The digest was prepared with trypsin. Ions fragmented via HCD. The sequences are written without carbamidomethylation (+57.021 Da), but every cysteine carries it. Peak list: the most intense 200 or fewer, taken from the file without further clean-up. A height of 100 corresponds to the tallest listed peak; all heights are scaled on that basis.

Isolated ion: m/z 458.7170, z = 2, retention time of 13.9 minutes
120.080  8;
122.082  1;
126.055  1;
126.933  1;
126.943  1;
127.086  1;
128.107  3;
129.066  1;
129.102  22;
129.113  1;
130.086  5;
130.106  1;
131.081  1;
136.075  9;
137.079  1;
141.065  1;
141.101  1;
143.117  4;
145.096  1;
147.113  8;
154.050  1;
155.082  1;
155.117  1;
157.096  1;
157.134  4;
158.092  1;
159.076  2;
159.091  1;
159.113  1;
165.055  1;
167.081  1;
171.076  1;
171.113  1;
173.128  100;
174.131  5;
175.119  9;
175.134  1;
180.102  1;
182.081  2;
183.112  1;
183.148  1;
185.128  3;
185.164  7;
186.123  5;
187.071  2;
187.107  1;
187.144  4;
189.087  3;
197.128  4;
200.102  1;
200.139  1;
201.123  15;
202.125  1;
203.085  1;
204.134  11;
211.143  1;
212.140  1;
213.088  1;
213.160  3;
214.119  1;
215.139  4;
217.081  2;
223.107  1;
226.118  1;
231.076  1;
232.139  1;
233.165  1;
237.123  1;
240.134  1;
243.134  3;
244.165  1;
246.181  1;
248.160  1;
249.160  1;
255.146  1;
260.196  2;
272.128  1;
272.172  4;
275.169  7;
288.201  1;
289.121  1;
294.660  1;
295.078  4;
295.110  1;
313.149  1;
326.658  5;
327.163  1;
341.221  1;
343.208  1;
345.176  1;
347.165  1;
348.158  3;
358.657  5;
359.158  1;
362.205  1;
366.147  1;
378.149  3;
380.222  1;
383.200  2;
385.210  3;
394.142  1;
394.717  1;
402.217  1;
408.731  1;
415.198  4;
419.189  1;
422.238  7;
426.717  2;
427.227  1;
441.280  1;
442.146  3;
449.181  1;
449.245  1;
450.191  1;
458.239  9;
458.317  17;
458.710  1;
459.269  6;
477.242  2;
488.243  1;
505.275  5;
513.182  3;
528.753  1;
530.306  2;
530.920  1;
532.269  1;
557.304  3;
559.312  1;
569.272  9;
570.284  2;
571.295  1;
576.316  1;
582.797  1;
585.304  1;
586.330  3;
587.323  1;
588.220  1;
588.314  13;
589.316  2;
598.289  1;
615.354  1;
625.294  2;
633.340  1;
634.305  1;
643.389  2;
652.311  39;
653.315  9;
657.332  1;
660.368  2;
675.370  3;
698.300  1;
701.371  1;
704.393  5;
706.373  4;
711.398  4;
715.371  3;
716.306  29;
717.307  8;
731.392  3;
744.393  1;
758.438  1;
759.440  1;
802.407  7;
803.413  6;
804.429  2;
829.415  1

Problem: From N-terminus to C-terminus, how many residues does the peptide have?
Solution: 8 amino acid residues.

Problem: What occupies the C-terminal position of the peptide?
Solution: Residue: lysine (K).

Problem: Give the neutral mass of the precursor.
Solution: 915.419 Da, which is the difference m/z − 1.00728 multiplied by 2.

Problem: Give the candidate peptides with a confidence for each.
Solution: SIM(ox)M(ox)FAGK (almost certain, 99%)

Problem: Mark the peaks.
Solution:
- 147.113: y1
- 204.134: y2
- 275.169: y3
- 422.238: y4
- 569.272: y5
- 716.306: y6
- 358.657: y6++
- 415.198: y7++
- 201.123: b2
- 348.158: b3
- 129.102: y1-H2O
- 130.086: y1-NH3
- 186.123: y2-H2O
- 187.107: y2-NH3
- 505.275: y5-CH4SO
- 652.311: y6-CH4SO
- 326.658: y6-CH4SO++
- 383.200: y7-CH4SO++
- 183.112: b2-H2O
- 173.128: a2
- 426.717: precursor-CH4SO++
- 129.066: AG internal
- 295.078: M(ox)M(ox) internal
- 295.110: M(ox)F internal
- 366.147: M(ox)FA internal
- 442.146: M(ox)M(ox)F internal
- 513.182: M(ox)M(ox)FA internal
- 120.080: imm. F
- 130.106: y1-H2O isotope
- 174.131: a2 isotope
- 175.134: a2 2nd isotope
- 202.125: b2 isotope
- 327.163: y6-CH4SO++ isotope
- 359.158: y6++ isotope
- 653.315: y6-CH4SO isotope
- 717.307: y6 isotope